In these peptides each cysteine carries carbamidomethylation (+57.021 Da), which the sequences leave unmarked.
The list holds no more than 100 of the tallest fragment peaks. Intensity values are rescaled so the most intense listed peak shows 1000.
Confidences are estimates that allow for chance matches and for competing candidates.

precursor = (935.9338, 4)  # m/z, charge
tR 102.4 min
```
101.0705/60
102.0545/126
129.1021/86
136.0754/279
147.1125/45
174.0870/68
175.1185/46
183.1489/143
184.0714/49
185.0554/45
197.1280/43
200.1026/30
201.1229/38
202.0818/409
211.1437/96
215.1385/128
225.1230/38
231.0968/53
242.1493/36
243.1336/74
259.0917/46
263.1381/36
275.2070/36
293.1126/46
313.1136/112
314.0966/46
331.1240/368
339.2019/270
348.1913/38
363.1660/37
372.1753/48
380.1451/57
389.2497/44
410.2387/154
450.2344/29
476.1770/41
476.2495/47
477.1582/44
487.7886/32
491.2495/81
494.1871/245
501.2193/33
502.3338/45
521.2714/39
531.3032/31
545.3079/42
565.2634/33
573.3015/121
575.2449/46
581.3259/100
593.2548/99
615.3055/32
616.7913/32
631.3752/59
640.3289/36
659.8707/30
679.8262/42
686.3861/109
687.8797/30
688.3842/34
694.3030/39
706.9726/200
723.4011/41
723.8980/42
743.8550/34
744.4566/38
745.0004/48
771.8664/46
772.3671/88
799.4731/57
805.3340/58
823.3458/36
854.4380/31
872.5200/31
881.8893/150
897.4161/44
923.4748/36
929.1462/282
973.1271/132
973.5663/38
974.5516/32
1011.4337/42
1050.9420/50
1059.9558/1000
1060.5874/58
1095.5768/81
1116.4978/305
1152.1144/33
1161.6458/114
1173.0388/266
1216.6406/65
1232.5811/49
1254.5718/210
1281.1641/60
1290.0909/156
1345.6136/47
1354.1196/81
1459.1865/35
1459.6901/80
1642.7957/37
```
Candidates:
* NSEYVTEPIQAYIIPSGDAHQSEYIAPCDCRR at M+1, strong, 90%
Monoisotopic mass: 3738.7043 Da; Backbone bonds with an ion: 16 of 31; Organism: Homo sapiens; Order not fixed by the main ion series: N1-S2, P8-I9, S16-D18, A19-D29, C30-R31
What each peak is: 175.1185 [y1 +R], 491.2495 [y3 +CR], 881.8893 [y14 2+], 1011.4337 [y17 2+ +SGD], 1059.9558 [y18 2+ +P], 706.9726 [y18 3+], 1116.4978 [y19 2+ +I], 1173.0388 [y20 2+ +I], 1254.5718 [y21 2+ +Y], 1290.0909 [y22 2+ +A], 1354.1196 [y23 2+ +Q], 1459.1865 [y25 2+ +PI], 973.1271 [y25 3+], 202.0818 [b2 +NS], 331.1240 [b3 +E], 494.1871 [b4 +Y], 593.2548 [b5 +V], 694.3030 [b6 +T], 823.3458 [b7 +E], 1232.5811 [b11], 1050.9420 [y18-H2O 2+], 1345.6136 [y23-NH3 2+], 184.0714 [b2-H2O], 185.0554 [b2-NH3], 313.1136 [b3-H2O], 314.0966 [b3-NH3], 476.1770 [b4-H2O], 477.1582 [b4-NH3], 575.2449 [b5-H2O], 805.3340 [b7-H2O], 174.0870 [a2], 565.2634 [a5], 183.1489 [int. PI-CO], 200.1026 [int. QA], 201.1229 [int. VT], 211.1437 [int. PI], 231.0968 [int. TE], 242.1493 [int. IQ], 263.1381 [int. YV], 293.1126 [int. EY], 339.2019 [int. PIQ], 348.1913 [int. AYI], 363.1660 [int. QAY], 380.1451 [int. SEY], 410.2387 [int. PIQA], 476.2495 [int. IQAY], 573.3015 [int. PIQAY], 686.3861 [int. PIQAYI], 101.0705 [immonium Q], 102.0545 [immonium E], 136.0754 [immonium Y], 1459.6901 [y25 2+ M+1]

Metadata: The sample was obtained from Homo sapiens. Recorded for this sample: method: strong cation exchange fractionation; extract: strong cation exchange peptide fraction; fraction: SCX fraction 5. The protease used was trypsin. Fragmentation technique: HCD.